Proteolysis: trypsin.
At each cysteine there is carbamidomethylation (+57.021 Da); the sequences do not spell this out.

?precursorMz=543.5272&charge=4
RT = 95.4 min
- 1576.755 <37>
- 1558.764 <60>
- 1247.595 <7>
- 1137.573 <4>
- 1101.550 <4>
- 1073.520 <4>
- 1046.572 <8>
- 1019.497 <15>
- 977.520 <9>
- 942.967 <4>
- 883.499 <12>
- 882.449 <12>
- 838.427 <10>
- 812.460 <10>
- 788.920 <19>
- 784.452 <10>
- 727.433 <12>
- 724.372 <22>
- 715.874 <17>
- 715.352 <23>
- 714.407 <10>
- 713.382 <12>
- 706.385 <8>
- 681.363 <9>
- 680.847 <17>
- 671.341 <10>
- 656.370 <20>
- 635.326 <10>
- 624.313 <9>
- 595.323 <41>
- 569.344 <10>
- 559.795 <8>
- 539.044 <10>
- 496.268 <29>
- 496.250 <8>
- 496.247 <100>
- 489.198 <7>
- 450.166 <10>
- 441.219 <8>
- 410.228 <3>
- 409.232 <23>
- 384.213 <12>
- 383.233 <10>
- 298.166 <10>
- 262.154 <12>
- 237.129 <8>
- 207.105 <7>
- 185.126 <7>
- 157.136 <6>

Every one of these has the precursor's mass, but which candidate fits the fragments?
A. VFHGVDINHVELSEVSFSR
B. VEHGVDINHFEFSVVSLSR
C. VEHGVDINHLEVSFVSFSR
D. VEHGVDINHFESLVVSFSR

Candidate A.

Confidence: 0.99
Peak identities:
262.154: y2 +SR
496.250: y4 +SF
595.323: y5 +V
298.166: y5²⁺
724.372: y6 +E
441.219: b4
882.449: b8
1019.497: b9 +H
559.795: b10²⁺ +V
1247.595: b11 +E
624.313: b11²⁺
680.847: b12²⁺ +L
1576.755: b14 +SE
838.427: b15²⁺ +V
1101.550: b10-NH3
715.352: b13-H2O²⁺
1558.764: b14-H2O